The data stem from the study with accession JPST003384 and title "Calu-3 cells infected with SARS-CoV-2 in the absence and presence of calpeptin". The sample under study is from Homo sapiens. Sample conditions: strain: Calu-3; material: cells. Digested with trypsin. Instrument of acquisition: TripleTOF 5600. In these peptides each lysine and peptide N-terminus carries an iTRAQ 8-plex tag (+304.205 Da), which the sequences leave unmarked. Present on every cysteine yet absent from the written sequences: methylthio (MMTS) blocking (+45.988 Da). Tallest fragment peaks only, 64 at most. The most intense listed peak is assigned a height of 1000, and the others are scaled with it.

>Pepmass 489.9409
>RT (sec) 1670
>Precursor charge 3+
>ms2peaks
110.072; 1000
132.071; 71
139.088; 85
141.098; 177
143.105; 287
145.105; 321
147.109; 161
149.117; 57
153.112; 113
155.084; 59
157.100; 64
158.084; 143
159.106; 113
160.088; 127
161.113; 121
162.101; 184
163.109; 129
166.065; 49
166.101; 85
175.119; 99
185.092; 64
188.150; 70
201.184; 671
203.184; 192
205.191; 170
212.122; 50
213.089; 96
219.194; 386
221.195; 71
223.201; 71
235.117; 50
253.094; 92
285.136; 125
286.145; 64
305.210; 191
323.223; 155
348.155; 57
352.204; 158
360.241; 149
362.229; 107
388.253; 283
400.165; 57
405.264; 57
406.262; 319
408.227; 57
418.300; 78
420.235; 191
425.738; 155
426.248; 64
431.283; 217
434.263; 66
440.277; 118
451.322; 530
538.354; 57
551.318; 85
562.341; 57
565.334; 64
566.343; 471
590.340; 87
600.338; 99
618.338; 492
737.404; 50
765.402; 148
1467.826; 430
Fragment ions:
451.322	y1
566.343	y2
352.204	y3 2+
425.738	y4 2+
406.262	b1
618.338	b3
765.402	b4
590.340	a3
110.072	H immonium
305.210	cleaved tag
Call: TPDFHDK
Reliability: 99%
Other contenders: none
Modified residues: only the fixed ones
Elemental formula: C52[13C]14H102N16[15N]2O19
Calculated monoisotopic mass: 1466.7979 Da
Intensity explained: 33%
Protein's organism: Homo sapiens
Observed mass: 1466.801 Da
Order taken from the database: P2-D3